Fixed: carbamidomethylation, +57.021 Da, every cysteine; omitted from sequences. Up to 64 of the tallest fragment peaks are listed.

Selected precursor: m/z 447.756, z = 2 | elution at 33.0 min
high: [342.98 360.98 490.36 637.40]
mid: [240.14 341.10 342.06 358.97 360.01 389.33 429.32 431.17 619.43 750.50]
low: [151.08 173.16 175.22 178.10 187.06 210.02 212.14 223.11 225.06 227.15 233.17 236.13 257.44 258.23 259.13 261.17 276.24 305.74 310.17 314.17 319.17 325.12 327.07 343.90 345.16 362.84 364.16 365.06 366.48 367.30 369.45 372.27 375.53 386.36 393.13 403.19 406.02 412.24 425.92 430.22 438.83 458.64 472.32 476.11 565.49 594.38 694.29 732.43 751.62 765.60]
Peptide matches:
1. GSLFTLTR, confident
Mods: none
Chemical formula: C40H67N11O12
Intensity explained: 42%
Backbone bonds with an ion: 6 of 7
Order not shown by the fragments: G1-S2
Peaks accounted for:
m/z 175.22: y1
m/z 240.14: b3-18
m/z 276.24: y2
m/z 372.27: y3-17
m/z 389.33: y3
m/z 472.32: y4-18
m/z 490.36: y4
m/z 619.43: b6
m/z 637.40: y5
m/z 750.50: y6
m/z 751.62: y6 13C

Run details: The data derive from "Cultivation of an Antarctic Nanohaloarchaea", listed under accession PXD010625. Cell pellet bead-beaten in RIPA buffer; proteins separated on 3-8% Tris-acetate gel, silver-stained, sliced by size range, reduced, alkylated, trypsin-digested in gel; nanoLC-MS/MS on Orbitrap Fusion Lumos. Recorded for this sample: run type: fraction series; organism: Candidatus Nanohaloarchaeum antarcticus with Halorubrum lacusprofundi (enrichment co-culture); material: cells (whole cell protein extract); extract: SDS-PAGE gel slice, in-gel trypsin digest; fraction: gel slice 175-315 kDa. Digestion was done with trypsin. The mass spectrometer was Orbitrap Fusion Lumos. Low-resolution MS/MS; allow 0.5 m/z on fragment masses.